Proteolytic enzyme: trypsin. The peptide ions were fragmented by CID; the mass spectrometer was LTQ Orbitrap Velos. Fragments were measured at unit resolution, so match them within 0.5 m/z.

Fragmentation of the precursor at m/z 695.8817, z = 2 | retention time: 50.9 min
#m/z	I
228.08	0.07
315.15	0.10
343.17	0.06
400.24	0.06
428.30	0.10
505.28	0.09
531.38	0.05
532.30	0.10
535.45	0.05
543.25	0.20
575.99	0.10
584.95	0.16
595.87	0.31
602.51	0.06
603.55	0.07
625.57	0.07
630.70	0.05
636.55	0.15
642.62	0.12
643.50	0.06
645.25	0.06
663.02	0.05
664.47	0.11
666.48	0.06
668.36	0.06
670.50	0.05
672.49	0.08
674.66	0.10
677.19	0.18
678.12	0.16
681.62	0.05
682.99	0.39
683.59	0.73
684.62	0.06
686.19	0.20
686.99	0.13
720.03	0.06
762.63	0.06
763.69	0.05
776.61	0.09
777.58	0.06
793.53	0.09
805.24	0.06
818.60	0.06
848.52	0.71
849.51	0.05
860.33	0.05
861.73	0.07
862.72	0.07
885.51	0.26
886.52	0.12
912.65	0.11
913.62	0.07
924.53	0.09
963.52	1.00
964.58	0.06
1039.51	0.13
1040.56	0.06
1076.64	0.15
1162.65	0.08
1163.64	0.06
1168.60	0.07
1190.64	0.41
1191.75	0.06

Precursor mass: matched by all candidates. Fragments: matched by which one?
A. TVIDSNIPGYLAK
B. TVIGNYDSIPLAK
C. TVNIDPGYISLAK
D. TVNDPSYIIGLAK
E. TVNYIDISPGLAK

Option C.

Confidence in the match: secure
Peaks accounted for: 531.38: y5 | 848.52: y8 | 963.52: y9 | 1076.64: y10 | 1190.64: y11 | 595.87: y11++ | 315.15: b3 | 428.30: b4 | 543.25: b5 | 860.33: b8 | 636.55: y12-H2O++ | 849.51: y8 iso1 | 964.58: y9 iso1 | 1191.75: y11 iso1